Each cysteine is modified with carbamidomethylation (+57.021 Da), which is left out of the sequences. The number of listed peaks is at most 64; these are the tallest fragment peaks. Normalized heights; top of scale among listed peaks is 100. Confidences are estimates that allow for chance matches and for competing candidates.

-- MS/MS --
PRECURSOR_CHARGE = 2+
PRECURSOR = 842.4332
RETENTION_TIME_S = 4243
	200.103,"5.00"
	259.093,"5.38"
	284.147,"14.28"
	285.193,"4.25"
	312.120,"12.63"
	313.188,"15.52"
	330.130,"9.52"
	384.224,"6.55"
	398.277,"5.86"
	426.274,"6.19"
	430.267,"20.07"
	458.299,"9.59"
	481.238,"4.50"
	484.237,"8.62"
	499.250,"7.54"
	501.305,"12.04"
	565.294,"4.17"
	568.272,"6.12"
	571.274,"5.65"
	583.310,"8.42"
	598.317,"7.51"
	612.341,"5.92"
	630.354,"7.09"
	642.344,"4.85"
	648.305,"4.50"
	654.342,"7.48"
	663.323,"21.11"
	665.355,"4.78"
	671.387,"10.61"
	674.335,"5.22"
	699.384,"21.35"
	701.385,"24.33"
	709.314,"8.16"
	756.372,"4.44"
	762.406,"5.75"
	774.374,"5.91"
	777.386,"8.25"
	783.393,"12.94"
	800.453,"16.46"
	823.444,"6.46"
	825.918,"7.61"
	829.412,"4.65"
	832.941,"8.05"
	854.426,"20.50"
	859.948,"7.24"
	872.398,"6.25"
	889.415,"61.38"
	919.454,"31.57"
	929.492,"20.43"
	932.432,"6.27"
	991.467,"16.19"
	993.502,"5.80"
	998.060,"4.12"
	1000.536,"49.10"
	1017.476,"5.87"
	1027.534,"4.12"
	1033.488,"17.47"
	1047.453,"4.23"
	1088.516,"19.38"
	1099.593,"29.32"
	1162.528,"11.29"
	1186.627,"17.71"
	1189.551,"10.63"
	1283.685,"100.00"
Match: EEAAPSVAEVAEAPVSK - 90%
Modifications: none | Calculated mass: 1682.8363 Da | Precursor error: +9.2 ppm | Explained intensity: 41% | Cleavages seen: 12 of 16 | Protein match: aspartate--tRNA ligase (BN1205_046930, V4ZGI5) | Residues: 238-254 | Organism: Toxoplasma gondii
Annotation: y4 430.267, y5 501.305, y6 630.354, y7 701.385, y8 800.453, y9 929.492, y10 1000.536, y11 1099.593, y12 1186.627, y13 1283.685, y13 2+ 642.344, b2 259.093, b3 330.130, y6-H2O 612.341, b3-H2O 312.120, internal PSVAEV 583.310

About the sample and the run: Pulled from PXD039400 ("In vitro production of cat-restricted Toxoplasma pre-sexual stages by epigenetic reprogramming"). The study's record names Homo sapiens and Toxoplasma gondii RH. Cleavage enzyme: trypsin. Which instrument? Q Exactive HF.